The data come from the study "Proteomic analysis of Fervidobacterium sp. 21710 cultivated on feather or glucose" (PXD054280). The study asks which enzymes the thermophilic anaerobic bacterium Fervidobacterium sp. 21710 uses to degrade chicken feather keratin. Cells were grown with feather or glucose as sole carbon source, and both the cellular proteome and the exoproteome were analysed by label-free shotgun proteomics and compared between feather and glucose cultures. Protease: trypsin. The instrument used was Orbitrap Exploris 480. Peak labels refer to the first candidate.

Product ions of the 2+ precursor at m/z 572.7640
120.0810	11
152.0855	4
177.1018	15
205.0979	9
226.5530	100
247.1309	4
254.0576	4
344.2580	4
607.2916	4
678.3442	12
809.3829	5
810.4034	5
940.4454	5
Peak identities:
  678.3442 y6
  809.3829 y7 +M
  940.4454 y8 +M
  205.0979 b2 +GF
  177.1018 a2
  120.0810 imm F
Top hit: GFMMTDALMK 90%
Calculated monoisotopic mass: 1143.5127 Da; Precursor error: +0.7 ppm; Share of listed intensity explained: 31%; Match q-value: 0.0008; Observed mass: 1143.513 Da; Cleavage: one end was not made by the enzyme; Residues the ladder does not order: G1-F2, T5-K10